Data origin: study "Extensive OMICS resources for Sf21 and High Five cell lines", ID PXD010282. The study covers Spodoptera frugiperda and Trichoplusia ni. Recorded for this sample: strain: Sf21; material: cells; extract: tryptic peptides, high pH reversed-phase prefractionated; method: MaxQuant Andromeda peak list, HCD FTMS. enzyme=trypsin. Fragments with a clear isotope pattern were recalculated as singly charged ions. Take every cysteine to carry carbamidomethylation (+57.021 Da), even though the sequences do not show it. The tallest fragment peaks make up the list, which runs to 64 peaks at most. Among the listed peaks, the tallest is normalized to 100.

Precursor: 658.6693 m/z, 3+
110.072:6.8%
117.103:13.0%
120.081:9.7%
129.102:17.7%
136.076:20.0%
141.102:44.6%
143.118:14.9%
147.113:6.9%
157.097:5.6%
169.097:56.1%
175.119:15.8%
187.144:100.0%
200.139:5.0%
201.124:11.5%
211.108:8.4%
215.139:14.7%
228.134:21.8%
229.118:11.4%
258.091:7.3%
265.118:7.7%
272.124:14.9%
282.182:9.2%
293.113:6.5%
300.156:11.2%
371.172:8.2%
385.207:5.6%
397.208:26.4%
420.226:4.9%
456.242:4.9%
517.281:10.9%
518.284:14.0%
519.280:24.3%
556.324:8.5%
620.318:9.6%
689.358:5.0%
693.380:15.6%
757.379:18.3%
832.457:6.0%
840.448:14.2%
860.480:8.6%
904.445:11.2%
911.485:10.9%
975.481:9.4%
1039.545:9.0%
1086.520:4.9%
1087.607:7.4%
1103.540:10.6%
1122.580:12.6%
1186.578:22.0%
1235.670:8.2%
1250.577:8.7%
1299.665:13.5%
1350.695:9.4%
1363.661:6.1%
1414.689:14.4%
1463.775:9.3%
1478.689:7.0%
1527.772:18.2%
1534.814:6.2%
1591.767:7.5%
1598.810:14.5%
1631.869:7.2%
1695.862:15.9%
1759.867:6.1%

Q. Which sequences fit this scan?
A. TLPALDIM(ox)QAFHNM(ox)ALR (prob. 99%)

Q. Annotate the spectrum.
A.
imm(H): 110.072
imm(F): 120.081
y1: 175.119
a2: 187.144
b2: 215.139
internal LPA: 282.182
internal ALD: 300.156
internal PALD: 397.208
y5-CH4SO: 556.324
y5: 620.318
y6-CH4SO: 693.380
y6: 757.379
y7-CH4SO: 840.448
y7: 904.445
y8-CH4SO: 911.485
y8: 975.481
y9-CH4SO: 1039.545
y9-NH3: 1086.520
y9: 1103.540
y10-CH4SO: 1186.578
y10: 1250.577
y11-CH4SO: 1299.665
y11: 1363.661
y12-CH4SO: 1414.689
y12: 1478.689
y13-CH4SO: 1527.772
y13: 1591.767
y14-CH4SO: 1598.810
y15-CH4SO: 1695.862
y15: 1759.867

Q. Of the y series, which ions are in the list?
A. y1, y5, y6, y7, y8, y9, y10, y11, y12, y13 and y15.